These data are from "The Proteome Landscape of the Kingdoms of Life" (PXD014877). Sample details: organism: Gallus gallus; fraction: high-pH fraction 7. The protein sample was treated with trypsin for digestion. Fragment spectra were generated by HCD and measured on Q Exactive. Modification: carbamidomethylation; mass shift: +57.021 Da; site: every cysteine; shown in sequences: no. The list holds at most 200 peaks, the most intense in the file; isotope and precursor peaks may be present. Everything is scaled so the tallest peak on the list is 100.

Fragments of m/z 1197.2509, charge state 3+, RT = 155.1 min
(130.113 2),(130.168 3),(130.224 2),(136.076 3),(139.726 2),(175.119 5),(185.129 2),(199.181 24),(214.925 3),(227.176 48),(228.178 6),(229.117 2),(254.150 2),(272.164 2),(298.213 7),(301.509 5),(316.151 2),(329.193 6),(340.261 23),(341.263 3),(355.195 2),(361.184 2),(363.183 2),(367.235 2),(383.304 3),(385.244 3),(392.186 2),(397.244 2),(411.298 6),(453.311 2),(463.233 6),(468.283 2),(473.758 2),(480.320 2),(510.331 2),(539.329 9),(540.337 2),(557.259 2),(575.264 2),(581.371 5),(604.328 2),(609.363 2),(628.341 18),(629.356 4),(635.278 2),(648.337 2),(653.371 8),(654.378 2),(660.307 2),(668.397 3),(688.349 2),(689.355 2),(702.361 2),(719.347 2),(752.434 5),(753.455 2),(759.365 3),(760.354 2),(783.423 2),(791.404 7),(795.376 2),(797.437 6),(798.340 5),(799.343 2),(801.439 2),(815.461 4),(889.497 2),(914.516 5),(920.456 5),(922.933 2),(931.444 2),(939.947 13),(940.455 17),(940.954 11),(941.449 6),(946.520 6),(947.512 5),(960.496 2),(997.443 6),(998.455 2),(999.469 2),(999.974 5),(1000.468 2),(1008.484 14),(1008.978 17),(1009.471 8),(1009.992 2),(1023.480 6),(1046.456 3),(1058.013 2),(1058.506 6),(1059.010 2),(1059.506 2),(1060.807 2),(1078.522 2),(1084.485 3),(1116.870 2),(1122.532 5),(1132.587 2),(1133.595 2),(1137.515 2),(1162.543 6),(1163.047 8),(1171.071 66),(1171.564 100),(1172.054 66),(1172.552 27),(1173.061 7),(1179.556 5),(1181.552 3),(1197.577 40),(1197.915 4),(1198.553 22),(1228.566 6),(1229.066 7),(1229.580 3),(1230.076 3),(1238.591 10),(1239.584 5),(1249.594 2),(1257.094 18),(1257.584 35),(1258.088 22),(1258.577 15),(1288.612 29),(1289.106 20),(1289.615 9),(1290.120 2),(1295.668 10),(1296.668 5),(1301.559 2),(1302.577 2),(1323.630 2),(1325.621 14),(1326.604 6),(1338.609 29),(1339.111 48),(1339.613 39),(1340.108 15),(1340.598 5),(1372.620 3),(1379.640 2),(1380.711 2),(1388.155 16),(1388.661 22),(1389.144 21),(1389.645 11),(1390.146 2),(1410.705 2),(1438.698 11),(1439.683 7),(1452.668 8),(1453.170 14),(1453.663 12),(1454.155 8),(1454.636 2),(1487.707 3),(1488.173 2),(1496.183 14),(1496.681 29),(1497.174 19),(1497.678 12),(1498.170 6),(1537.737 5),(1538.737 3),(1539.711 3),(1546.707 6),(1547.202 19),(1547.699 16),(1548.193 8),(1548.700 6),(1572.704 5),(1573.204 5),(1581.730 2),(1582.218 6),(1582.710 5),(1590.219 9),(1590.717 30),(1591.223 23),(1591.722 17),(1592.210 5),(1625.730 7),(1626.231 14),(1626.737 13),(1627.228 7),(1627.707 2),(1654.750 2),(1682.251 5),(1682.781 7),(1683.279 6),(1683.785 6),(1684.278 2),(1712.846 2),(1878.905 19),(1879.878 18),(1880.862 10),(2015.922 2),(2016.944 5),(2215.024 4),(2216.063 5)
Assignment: LLLASTSEVYGDPEVHPQNEDYWGHVNPIGPR (secure)
Modified residues: none
Formula: C161H237N43O51
Theoretical neutral mass: 3588.7274 Da
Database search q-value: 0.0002
Peak labels:
Y immonium	136.076
y1	175.119
internal-LA	185.129
a2	199.181
b2	227.176
b2 M+1	228.178
internal-EV	229.117
internal-LLA	298.213
internal-SEV	316.151
y3	329.193
b3	340.261
b3 M+1	341.263
a4	383.304
internal-LLAS	385.244
b4	411.298
internal-PEVH	463.233
y9++	473.758
b5-H2O	480.320
y5	539.329
y5 M+1	540.337
b6-H2O	581.371
y11++	648.337
y6	653.371
y6 M+1	654.378
b7-H2O	668.397
y7	752.434
b8-H2O	797.437
b8	815.461
y8	889.497
b9	914.516
y16-NH3++	931.444
y16++	939.947
y16++ M+1	940.455
y16++ M+2	940.954
y16++ M+3	941.449
y9	946.520
y17-NH3++	999.974
y17-NH3++ M+1	1000.468
y17++	1008.484
y17++ M+1	1008.978
y17++ M+2	1009.471
y18++	1058.013
y19++	1122.532
y10	1132.587
y10 M+1	1133.595
y20-NH3++	1162.543
y20-NH3++ M+1	1163.047
y20++	1171.071
y20++ M+1	1171.564
y21++	1228.566
y21++ M+1	1229.066
y22++	1257.094
y11	1295.668
y11 M+1	1296.668
y23++	1338.609
y23++ M+1	1339.111
y23++ M+2	1339.613
y23++ M+3	1340.108
y24-NH3++	1379.640
y24++	1388.155
y24++ M+1	1388.661
y12	1410.705
y25++	1452.668
y25++ M+1	1453.170
y25++ M+2	1453.663
y25++ M+3	1454.155
y26++	1496.183
y26++ M+1	1496.681
y26++ M+2	1497.174
y26++ M+3	1497.678
y13	1539.711
y27++	1546.707
y27++ M+1	1547.202
y27++ M+2	1547.699
y27++ M+3	1548.193
y28-NH3++	1581.730
y28++	1590.219
y28++ M+1	1590.717
y28++ M+2	1591.223
y28++ M+3	1591.722
y29++	1625.730
y29++ M+1	1626.231
y29++ M+2	1626.737
y29++ M+3	1627.228
y30++	1682.251
y16	1878.905
y17	2015.922